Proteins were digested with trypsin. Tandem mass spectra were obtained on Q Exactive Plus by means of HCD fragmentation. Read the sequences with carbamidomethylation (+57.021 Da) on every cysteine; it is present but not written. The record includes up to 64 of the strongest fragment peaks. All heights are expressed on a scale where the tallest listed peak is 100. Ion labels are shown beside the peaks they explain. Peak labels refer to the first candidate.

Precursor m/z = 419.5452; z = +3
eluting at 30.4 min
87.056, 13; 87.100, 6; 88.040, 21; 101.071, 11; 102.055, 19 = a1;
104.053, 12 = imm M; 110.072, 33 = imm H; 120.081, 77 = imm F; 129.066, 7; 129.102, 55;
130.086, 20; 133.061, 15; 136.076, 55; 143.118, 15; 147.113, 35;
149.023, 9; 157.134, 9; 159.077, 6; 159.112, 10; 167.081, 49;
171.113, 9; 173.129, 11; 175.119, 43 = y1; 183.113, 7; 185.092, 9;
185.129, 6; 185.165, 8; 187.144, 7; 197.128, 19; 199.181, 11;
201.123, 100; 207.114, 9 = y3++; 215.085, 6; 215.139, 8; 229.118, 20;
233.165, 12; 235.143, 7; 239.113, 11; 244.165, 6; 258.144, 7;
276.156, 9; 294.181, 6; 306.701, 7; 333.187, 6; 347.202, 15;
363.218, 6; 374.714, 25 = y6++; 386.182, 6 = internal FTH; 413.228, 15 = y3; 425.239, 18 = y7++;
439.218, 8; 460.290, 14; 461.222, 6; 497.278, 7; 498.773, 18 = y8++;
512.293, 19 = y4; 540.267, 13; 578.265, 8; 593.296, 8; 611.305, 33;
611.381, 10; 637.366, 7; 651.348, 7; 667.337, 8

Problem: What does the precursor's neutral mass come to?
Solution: 1255.614 Da; that is (m/z − 1.00728) times 3.

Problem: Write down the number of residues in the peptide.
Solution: The peptide is 10 residues long.

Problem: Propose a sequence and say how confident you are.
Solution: {"EMFTHVVTHR": "99%"}